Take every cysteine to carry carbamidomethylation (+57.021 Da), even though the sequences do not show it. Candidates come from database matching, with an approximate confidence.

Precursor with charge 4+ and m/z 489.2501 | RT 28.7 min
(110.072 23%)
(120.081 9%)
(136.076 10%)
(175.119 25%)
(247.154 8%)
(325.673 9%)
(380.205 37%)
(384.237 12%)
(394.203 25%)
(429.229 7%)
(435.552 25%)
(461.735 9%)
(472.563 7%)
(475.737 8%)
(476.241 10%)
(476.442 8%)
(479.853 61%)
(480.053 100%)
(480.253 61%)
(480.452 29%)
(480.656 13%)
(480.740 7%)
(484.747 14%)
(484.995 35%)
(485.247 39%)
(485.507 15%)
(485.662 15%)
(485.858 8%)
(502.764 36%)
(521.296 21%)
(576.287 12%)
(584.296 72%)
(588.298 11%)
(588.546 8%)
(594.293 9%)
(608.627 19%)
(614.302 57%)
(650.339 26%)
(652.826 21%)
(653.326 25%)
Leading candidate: INRHEHYFNQFHRR
Certainty: near certain, 99%
Chemical formula: C87H124N32O21
Precursor error: +4.8 ppm
Share of listed intensity explained: 55%
Protein: Calreticulin-3 (CALR3, Q96L12)
Location: 368-381
Organism: Homo sapiens
Order not shown by the fragments: N9-R13
Peak identities:
| m/z | ion |
|---|---|
| 175.119 | y1 |
| 429.229 | y6(2+) |
| 502.764 | y7(2+) |
| 584.296 | y8(2+) |
| 652.826 | y9(2+) |
| 435.552 | y9(3+) |
| 576.287 | y12(3+) |
| 614.302 | y13(3+) |
| 384.237 | b3 |
| 521.296 | b4 |
| 650.339 | b5 |
| 325.673 | b5(2+) |
| 394.203 | b6(2+) |
| 475.737 | b7(2+) |
| 484.747 | precursor-H2O(4+) |
| 484.995 | precursor-NH3(4+) |
| 110.072 | H immonium |
| 120.081 | F immonium |
| 136.076 | Y immonium |
| 476.241 | b7(2+) M+1 |
| 485.247 | precursor-NH3(4+) M+1 |
| 653.326 | y9(2+) M+1 |

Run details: Sample from Homo sapiens. The protein sample was treated with trypsin for digestion. The fragmentation method was HCD.